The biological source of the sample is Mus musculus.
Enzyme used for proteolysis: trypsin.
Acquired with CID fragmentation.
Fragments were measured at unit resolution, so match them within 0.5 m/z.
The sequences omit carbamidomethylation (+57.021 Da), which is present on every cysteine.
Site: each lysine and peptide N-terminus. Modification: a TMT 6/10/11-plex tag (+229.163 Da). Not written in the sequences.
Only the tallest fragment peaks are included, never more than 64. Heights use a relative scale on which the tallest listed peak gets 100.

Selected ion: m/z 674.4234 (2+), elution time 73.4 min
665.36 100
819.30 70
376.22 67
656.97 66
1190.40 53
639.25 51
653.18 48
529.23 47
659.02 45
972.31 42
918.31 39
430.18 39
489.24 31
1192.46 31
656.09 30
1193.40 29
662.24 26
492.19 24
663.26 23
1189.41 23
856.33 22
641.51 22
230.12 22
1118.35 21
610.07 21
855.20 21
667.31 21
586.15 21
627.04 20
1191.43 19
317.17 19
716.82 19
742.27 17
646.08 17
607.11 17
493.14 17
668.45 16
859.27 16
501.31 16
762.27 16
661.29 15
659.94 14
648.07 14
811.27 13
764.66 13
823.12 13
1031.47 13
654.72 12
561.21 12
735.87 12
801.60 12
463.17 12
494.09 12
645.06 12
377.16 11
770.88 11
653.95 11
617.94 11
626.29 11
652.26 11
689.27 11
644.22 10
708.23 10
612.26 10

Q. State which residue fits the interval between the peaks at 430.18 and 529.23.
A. The interval measures 99.05 and matches valine (V), residue mass 99.07.

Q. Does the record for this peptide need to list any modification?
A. The answer is no.

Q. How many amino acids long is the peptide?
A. It has 8 residues.

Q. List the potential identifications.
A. SLVGSWLK
Confidence: 0.98
Competing matches: none close

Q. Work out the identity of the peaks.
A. 665.36: p-18^2+ | 819.30: y5 | 376.22: y1 | 529.23: b3 | 972.31: b7 | 918.31: y6 | 430.18: b2 | 489.24: y2 | 586.15: b4 | 317.17: b1 | 859.27: b6 | 501.31: a3 | 762.27: y4 | 1031.47: y7 | 377.16: y1 iso1